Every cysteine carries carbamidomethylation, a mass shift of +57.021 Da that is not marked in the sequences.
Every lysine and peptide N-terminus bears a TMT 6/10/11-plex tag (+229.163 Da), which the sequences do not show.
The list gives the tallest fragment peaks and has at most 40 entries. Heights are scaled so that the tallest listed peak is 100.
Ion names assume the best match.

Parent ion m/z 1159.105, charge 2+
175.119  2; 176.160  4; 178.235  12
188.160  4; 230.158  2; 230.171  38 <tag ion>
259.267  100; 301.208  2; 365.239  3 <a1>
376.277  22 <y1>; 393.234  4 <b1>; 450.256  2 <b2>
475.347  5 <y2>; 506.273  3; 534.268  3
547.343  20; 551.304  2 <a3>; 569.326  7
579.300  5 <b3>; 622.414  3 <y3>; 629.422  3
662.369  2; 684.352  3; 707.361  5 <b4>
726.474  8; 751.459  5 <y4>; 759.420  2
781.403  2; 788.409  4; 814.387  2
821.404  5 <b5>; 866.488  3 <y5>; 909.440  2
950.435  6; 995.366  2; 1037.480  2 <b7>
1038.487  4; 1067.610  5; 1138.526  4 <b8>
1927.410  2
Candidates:
- YGEQNSETISLDEFVK [0.99]
Mods: only the fixed ones
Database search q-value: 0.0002
Organism: Bacillus subtilis
Observed mass: 2316.195 Da

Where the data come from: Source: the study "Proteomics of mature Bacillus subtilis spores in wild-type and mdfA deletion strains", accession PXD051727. Sample origin: Bacillus subtilis PY79. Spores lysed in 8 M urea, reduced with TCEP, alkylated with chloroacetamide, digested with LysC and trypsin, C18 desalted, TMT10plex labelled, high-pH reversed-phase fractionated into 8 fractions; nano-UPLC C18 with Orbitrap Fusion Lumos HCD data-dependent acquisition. Sample conditions: strain: PY79; material: mature spores; extract: high pH reversed-phase peptide fraction; fraction: 2. The digestion used trypsin.